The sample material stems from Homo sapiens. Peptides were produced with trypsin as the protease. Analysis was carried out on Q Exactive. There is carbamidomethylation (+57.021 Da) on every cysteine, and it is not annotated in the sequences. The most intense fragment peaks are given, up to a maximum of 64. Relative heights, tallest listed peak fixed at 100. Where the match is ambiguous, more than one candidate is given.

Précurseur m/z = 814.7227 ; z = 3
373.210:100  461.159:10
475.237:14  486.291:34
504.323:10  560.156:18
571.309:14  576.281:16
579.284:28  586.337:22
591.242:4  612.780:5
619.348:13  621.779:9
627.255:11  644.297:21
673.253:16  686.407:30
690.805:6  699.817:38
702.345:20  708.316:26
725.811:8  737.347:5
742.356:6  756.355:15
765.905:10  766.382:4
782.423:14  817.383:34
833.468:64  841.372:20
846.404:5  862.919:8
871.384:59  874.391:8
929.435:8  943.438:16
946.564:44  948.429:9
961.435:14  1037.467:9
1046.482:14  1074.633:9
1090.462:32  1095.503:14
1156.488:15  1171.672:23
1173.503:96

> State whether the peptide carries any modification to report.
Yes; phosphorylation on T11.

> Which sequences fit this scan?
1. KIEEAMDGSET(ph)PQLFTVLPEK [0.95]

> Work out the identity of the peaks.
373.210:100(y3)  461.159:10(none)
475.237:14(none)  486.291:34(y4)
504.323:10(none)  560.156:18(none)
571.309:14(b5)  576.281:16(none)
579.284:28(none)  586.337:22(y10^2)
591.242:4(none)  612.780:5(none)
619.348:13(none)  621.779:9(none)
627.255:11(none)  644.297:21(none)
673.253:16(none)  686.407:30(y6)
690.805:6(none)  699.817:38(b13-H3PO4^2)
702.345:20(b6)  708.316:26(none)
725.811:8(none)  737.347:5(none)
742.356:6(none)  756.355:15(b14-H3PO4^2)
765.905:10(none)  766.382:4(none)
782.423:14(none)  817.383:34(b7)
833.468:64(y7)  841.372:20(none)
846.404:5(a8)  862.919:8(none)
871.384:59(none)  874.391:8(b8)
929.435:8(none)  943.438:16(b9-H2O)
946.564:44(y8)  948.429:9(none)
961.435:14(b9)  1037.467:9(none)
1046.482:14(none)  1074.633:9(y9)
1090.462:32(b10)  1095.503:14(none)
1156.488:15(none)  1171.672:23(y10)
1173.503:96(b11-H3PO4)

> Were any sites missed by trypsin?
Yes, 1: after K1.